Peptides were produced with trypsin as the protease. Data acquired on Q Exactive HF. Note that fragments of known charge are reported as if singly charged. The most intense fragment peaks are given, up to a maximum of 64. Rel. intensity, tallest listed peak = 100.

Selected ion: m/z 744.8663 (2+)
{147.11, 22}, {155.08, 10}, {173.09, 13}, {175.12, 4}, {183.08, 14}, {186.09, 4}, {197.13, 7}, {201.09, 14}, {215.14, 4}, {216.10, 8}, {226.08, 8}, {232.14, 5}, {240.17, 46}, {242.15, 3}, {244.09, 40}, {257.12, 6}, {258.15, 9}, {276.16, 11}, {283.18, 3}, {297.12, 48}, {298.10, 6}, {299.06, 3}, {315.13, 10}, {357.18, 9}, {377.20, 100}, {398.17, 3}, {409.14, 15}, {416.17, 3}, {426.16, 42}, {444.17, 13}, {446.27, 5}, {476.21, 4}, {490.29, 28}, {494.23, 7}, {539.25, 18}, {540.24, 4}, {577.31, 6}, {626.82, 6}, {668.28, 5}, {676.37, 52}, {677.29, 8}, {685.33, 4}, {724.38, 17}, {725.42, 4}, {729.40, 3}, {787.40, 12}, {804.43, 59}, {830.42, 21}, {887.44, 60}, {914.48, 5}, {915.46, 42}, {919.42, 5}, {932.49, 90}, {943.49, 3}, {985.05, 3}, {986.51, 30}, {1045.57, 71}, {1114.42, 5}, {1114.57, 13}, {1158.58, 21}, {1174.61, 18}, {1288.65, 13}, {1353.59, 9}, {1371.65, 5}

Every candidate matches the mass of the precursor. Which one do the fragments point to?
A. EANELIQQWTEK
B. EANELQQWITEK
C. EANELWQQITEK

The answer is EANELQQWITEK, option B. Matched ions (b and y): 10 for A, 13 for B and 11 for C.

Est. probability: 0.90
Assignments: 147.11 = y_1; 173.09 = a_2; 183.08 = b_2-H2O; 186.09 = int(AN); 197.13 = int(IT-H2O); 201.09 = b_2; 215.14 = int(IT); 216.10 = int(NE-CO); 226.08 = int(NE-H2O); 242.15 = int(LQ); 244.09 = int(NE); 257.12 = int(QQ); 258.15 = y_2-H2O; 276.16 = y_2; 297.12 = b_3-H2O; 298.10 = b_3-NH3; 315.13 = b_3; 357.18 = int(NEL); 377.20 = y_3; 416.17 = a_4; 426.16 = b_4-H2O; 444.17 = b_4; 490.29 = y_4; 539.25 = b_5-H2O; 540.24 = b_5-NH3; 668.28 = b_6-NH3; 676.37 = y_5; 787.40 = y_6-NH3; 804.43 = y_6; 914.48 = y_7-H2O; 915.46 = y_7-NH3; 932.49 = y_7; 1045.57 = y_8; 1174.61 = y_9; 1288.65 = y_10